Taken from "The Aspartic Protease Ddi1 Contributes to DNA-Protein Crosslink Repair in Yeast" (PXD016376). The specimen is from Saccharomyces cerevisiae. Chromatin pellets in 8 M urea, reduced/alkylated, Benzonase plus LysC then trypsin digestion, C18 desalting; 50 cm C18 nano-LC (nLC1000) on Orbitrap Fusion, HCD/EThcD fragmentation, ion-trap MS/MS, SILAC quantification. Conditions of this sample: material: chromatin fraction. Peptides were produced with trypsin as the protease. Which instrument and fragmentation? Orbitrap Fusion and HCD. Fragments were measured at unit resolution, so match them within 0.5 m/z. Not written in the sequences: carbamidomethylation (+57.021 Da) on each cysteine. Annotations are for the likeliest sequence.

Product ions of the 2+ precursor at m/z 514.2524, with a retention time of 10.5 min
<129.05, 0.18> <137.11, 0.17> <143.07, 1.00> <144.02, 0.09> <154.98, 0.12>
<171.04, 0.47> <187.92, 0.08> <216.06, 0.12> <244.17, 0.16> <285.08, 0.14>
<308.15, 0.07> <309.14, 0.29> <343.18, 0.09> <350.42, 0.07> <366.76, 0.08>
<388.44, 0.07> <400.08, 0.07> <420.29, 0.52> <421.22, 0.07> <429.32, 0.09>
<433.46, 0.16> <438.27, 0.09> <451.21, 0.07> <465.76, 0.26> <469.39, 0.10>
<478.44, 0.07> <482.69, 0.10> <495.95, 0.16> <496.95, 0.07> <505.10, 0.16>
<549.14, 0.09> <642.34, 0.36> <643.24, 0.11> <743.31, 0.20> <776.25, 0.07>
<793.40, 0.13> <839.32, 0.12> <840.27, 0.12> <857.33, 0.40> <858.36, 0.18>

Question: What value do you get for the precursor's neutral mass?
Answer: The value is 1026.490 Da, the product of (m/z − 1.00728) and 2.

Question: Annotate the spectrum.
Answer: 137.11 is y1-H2O; 143.07 is a2; 154.98 is y1; 171.04 is b2; 285.08 is b3; 309.14 is y3; 429.32 is y8(2+); 438.27 is y4; 505.10 is precursor-H2O(2+); 642.34 is y6; 643.24 is y6+i; 743.31 is y7; 839.32 is y8-H2O; 857.33 is y8; 858.36 is y8+i

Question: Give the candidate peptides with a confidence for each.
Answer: {"AVNTGM[Oxidation]EPGK[Label:13C(6)15N(2)]": "confident, 99%"}

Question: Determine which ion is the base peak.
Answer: What appears at m/z 143.07 is a2, namely the first 2 residues (AV), charge 1+, minus CO.

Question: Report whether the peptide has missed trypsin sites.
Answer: No.